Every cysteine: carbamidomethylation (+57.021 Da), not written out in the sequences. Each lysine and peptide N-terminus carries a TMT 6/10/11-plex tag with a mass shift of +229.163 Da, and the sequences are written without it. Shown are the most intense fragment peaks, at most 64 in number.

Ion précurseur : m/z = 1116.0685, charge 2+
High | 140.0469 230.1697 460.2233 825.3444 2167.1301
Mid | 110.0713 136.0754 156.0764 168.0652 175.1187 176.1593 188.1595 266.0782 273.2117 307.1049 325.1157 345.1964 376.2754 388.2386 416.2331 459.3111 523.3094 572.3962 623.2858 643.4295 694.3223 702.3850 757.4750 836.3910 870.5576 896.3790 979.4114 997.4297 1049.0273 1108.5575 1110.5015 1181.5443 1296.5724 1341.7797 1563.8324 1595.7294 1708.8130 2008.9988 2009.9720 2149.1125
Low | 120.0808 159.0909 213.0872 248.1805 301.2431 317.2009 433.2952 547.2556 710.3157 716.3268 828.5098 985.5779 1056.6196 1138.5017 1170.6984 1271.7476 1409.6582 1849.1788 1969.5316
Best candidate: DDYSDATLADIN[+0.9840]ALM[+15.9949]K
Match probability: 75%
Not ruled out: DDYSDATLADINALM[+15.9949]K selected as M+1, probability 20%
Precursor neutral mass: 2230.122 Da
Fragment ions (top candidate): 136.0754 [imm. Y] | 230.1697 [whole tag] | 317.2009 [a1] | 345.1964 [b1] | 376.2754 [y1] | 459.3111 [y2-CH4SO] | 460.2233 [b2] | 523.3094 [y2] | 572.3962 [y3-CH4SO] | 623.2858 [b3] | 643.4295 [y4-CH4SO] | 710.3157 [b4] | 825.3444 [b5] | 896.3790 [b6] | 979.4114 [b7-H2O] | 997.4297 [b7] | 1110.5015 [b8] | 1181.5443 [b9] | 1296.5724 [b10] | 1409.6582 [b11] | 1595.7294 [b13] | 1708.8130 [b14]

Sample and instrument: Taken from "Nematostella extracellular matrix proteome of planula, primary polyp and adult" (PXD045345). Sample species: Nematostella vectensis. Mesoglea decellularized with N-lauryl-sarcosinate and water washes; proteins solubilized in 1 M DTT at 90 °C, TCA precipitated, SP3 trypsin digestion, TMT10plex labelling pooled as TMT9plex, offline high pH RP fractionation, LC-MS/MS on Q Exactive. The protease here was trypsin. Measurements were performed with Q Exactive as the instrument.